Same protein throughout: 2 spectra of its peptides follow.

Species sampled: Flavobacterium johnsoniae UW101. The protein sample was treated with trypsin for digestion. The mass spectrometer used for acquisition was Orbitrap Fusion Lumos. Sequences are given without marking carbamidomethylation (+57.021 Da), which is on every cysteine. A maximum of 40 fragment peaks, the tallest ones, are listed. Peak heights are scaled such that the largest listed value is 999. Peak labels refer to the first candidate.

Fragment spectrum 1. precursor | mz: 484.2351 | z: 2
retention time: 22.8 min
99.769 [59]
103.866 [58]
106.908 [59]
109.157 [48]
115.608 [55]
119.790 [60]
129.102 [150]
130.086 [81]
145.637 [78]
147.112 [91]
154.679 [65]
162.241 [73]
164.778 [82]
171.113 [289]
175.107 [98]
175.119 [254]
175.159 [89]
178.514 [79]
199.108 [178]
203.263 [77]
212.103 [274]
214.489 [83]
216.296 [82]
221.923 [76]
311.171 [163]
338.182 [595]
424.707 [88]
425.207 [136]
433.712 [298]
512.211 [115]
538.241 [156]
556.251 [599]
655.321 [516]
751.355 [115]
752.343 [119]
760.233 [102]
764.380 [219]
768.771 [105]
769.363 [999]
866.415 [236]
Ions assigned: {"175.119": "y1 +R", "338.182": "y2 +Y", "556.251": "y3 +W[Dioxidation]", "655.321": "y4 +V", "769.363": "y5 +N", "866.415": "y6 +P", "433.712": "y6++", "199.108": "b2 +TP", "538.241": "y3-H2O", "752.343": "y5-NH3", "171.113": "a2", "212.103": "internal PN", "311.171": "internal PNV"}
Possible peptides:
1) TPNVW[Dioxidation]YR - fairly confident

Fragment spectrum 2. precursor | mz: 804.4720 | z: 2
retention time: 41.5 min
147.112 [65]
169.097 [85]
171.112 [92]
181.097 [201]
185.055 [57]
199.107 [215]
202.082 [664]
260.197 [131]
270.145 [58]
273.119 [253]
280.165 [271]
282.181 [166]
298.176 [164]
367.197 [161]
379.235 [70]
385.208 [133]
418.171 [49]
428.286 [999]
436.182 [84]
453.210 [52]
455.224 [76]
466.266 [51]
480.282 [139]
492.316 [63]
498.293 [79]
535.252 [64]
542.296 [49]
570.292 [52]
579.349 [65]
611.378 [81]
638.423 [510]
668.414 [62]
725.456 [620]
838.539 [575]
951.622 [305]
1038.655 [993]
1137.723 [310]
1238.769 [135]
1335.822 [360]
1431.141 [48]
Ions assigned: {"147.112": "y1 +K", "260.197": "y2 +L", "428.286": "y4 +PA", "638.423": "y6 +PL", "725.456": "y7 +S", "838.539": "y8 +I", "951.622": "y9 +I", "1038.655": "y10 +S", "1137.723": "y11 +V", "1238.769": "y12 +T", "1335.822": "y13 +P", "668.414": "y13++", "202.082": "b2 +SN", "273.119": "b3 +A", "570.292": "b6 +PTV", "611.378": "y12-NH3++", "185.055": "b2-NH3", "453.210": "b5-H2O", "542.296": "a6", "169.097": "internal AP", "171.112": "internal PT-CO", "181.097": "internal PT-H2O", "199.107": "internal PT", "270.145": "internal APT", "280.165": "internal PTV-H2O", "282.181": "internal LPA", "298.176": "internal PTV", "379.235": "internal PLPA", "385.208": "internal PTVS", "492.316": "internal PLPAL", "498.293": "internal PTVSI"}
Possible peptides:
1) SNAPTVSIISPLPALK - confident

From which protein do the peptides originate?
Carbohydrate binding module family 6 protein (Fjoh_3324, A5FEN6).

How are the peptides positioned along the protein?
SNAPTVSIISPLPALK (457-472), TPNVWYR (538-544).

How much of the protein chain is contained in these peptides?
Covered: 23 of 972 residues = 2%.